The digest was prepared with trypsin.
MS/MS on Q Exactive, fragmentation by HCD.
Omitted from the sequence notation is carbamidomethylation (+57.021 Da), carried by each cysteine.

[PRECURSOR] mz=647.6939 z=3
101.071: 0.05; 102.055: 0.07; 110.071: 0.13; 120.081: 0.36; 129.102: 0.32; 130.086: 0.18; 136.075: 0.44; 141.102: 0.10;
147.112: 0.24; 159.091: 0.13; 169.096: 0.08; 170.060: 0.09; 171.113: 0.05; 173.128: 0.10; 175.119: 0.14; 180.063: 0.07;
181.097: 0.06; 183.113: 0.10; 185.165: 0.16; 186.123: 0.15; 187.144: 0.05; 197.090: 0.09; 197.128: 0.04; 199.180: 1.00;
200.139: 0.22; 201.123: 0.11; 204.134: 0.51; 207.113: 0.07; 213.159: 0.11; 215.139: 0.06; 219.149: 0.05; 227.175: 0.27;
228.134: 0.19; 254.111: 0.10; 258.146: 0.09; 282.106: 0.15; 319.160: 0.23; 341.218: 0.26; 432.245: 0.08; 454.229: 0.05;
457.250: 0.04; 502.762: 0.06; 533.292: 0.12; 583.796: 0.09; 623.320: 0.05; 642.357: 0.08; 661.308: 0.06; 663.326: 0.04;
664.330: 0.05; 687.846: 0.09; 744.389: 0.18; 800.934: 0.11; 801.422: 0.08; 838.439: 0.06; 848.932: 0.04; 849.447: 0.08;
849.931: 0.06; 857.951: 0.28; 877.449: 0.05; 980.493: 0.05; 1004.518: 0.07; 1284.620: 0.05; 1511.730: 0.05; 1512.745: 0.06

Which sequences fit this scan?
LINLLERPDSGTVTIDGK [99%]

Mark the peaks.
102.055 = E immonium | 129.102 = y1-H2O | 130.086 = y1-NH3 | 147.112 = y1 | 173.128 = internal TV-CO | 183.113 = internal TV-H2O | 186.123 = y2-H2O | 187.144 = internal TI-CO | 197.128 = internal TI-H2O | 199.180 = a2 | 200.139 = internal IN-CO | 201.123 = internal TV | 204.134 = y2 | 215.139 = internal TI | 227.175 = b2 | 228.134 = internal IN | 258.146 = y5-H2O^2 | 319.160 = y3 | 341.218 = b3 | 432.245 = y4 | 533.292 = y5 | 623.320 = y12^2 | 687.846 = y13^2 | 744.389 = y14^2 | 800.934 = y15^2 | 857.951 = y16^2